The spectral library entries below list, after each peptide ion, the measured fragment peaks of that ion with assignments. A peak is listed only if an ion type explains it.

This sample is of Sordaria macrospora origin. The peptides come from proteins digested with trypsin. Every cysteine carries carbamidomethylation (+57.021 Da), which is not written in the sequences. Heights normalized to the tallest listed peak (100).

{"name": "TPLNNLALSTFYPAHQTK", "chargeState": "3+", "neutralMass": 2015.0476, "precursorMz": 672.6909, "mzs": [147.113,171.112,199.107,228.134,248.163,266.124,306.155,325.186,342.177,358.208,359.194,376.218,422.719,434.213,439.233,495.266,513.277,535.265,540.278,552.312,584.312,623.350,636.340,653.356,663.352,681.368,706.384,707.371,724.398,819.468,820.454,837.475,844.434,906.501,991.507,1007.554,1092.546,1179.572], "intensities": [2,4,2,2,2,5,3,2,1,4,3,2,2,6,2,2,17,4,7,2,8,2,2,12,5,100,2,8,25,1,4,6,25,7,7,3,6,13], "assignment": ["y1","a2","b2","LN internal","y2","HQ internal","PAH internal","PLN internal","LNN internal","y3-H2O","y3-NH3","y3","y7²⁺","PAHQ internal","PLNN internal","y4-H2O","y4","PAHQT internal","b5","PLNNL internal","y5","PLNNLA internal","b6-NH3","b6","y6-H2O","y6","b7-H2O","b7-NH3","b7","b8-H2O","b8-NH3","b8","y7","b9-H2O","y8","b10-H2O","y9","y10"]}
Confidence in the match: 98%

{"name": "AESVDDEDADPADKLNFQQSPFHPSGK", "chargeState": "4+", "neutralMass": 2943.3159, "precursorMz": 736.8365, "mzs": [203.064,204.134,215.101,217.082,231.061,245.076,270.109,276.135,284.124,288.119,291.166,302.098,302.134,330.129,342.092,360.105,369.177,370.210,382.187,385.202,388.219,399.151,412.221,417.162,431.139,469.215,475.132,502.212,507.276,525.280,548.263,672.342,769.400,799.394,807.914,838.423,856.429,861.309,865.431,949.482,966.465,967.458,984.492,1006.990,1034.003,1042.520,1091.514,1094.529,1095.514,1100.015,1112.531,1259.606,1271.055,1279.560,1373.662,1879.930,1897.955], "intensities": [2,2,1,2,6,6,18,1,6,10,3,1,4,1,1,8,5,1,3,1,35,1,5,3,3,2,7,2,4,7,2,3,34,1,1,2,26,2,2,1,2,10,7,5,1,8,1,1,6,5,6,5,2,4,8,24,100], "assignment": ["DD-CO internal","y2","VD internal","ES internal","DD internal","DE internal","b3-H2O","FQ internal","ADP internal","b3","y3","DAD internal","SVD internal","VDD internal","DDE-H2O internal","DDE internal","b4-H2O","y4-H2O","PFH internal","y7²⁺","y4","DADP internal","PADK internal","SVDD internal","DEDA internal","SPFH internal","DDED internal","b5","y5-H2O","y5","y10-NH3²⁺","y6","y7","y14-NH3²⁺","y14²⁺","y8-H2O","y8","b8","y15²⁺","y17²⁺","y9-H2O","y9-NH3","y9","y18²⁺","y19-NH3²⁺","y19²⁺","y20-NH3²⁺","y10-H2O","y10-NH3","y20²⁺","y10","y11","y23-NH3²⁺","y23²⁺","y12","y17-H2O","y17"]}
Confidence in the match: 99%